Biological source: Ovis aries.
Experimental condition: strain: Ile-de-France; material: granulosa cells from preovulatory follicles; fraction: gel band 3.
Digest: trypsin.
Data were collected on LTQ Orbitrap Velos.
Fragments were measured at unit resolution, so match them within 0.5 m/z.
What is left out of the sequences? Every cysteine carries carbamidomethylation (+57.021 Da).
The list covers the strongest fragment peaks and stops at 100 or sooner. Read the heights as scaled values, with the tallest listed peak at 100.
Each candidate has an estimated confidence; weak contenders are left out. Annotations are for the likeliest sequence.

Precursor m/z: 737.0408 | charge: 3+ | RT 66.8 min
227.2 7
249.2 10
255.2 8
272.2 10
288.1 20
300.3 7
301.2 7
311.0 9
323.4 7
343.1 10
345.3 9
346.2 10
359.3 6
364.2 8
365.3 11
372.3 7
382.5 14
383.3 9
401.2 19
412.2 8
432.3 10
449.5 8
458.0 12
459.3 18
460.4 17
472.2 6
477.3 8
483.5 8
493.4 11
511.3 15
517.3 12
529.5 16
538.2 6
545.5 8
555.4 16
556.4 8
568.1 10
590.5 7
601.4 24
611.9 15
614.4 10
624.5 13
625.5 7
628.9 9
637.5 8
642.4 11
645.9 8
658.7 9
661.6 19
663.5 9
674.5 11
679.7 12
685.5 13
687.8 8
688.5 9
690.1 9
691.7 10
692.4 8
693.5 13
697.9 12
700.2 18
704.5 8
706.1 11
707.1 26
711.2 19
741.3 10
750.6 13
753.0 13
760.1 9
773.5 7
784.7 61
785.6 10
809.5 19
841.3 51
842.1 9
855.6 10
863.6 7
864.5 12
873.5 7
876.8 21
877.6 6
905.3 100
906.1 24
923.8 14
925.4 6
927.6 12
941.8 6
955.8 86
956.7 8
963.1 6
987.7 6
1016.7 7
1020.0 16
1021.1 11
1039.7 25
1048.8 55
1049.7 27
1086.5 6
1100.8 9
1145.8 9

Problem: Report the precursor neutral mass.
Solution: 2208.101 Da, i.e. (m/z − 1.00728) × 3.

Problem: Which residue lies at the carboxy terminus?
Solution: That is arginine (R).

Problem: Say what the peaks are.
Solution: y6²⁺ at 382.5 | y7 +C at 923.8 | y10²⁺ +IGE at 611.9 | y11²⁺ +V at 661.6 | y12²⁺ +V at 711.2 | y13²⁺ +M(ox) at 784.7 | y14²⁺ +L at 841.3 | y15²⁺ +A at 876.8 | y16²⁺ +G at 905.3 | y17²⁺ +T at 955.8 | y19²⁺ +GE at 1048.8 | b3 +IGE at 300.3 | b6 +TGA at 529.5 | b7 +L at 642.4 | b10 +M(ox)VV at 987.7 | b11 +I at 1100.8 | b4-H2O at 383.3 | b6-H2O at 511.3 | b7-H2O at 624.5

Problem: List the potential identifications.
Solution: IGETGALM(ox)VVIGECTYRPAR [confident, 99%]